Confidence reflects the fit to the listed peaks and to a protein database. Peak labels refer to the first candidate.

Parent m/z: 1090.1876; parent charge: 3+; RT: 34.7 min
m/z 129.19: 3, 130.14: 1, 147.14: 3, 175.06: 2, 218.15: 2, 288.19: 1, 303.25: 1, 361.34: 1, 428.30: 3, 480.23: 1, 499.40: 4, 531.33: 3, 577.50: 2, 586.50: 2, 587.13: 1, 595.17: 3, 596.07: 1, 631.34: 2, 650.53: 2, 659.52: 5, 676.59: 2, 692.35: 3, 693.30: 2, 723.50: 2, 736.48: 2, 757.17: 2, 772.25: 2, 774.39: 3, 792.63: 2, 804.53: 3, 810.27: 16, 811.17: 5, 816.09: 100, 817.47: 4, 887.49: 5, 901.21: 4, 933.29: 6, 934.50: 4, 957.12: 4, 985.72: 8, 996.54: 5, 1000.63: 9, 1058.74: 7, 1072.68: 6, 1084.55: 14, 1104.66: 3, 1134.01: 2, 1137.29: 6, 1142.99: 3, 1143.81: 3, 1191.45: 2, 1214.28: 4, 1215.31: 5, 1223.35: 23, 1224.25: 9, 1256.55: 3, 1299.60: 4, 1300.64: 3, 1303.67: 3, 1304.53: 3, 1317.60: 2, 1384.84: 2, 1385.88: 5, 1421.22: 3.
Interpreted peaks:
147.14,y1
218.15,y2
428.30,y4
499.40,y5
996.54,y10
1317.60,y13
985.72,y20++
1134.01,y23++
1299.60,b12
804.53,b15++
1137.29,b22++
1214.28,b24++
1385.88,b27++
1421.22,b28++
129.19,y1-H2O
175.06,a2
Matches:
- SDNEETLGRPAQ(deam)PPNAGESPHSPGVEDAPIAK - speculative, 30%
- SDN(deam)EETLGRPAQPPNAGESPHSPGVEDAPIAK - speculative, 5%

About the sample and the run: Sample from Mus musculus. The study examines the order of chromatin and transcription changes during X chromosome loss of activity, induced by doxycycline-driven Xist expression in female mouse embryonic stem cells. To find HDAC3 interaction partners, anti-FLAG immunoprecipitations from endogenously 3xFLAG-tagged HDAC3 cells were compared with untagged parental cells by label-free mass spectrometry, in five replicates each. Protease used: trypsin. Spectra from Orbitrap Fusion, fragmentation method HCD. Fragment m/z values are accurate only to about 0.5.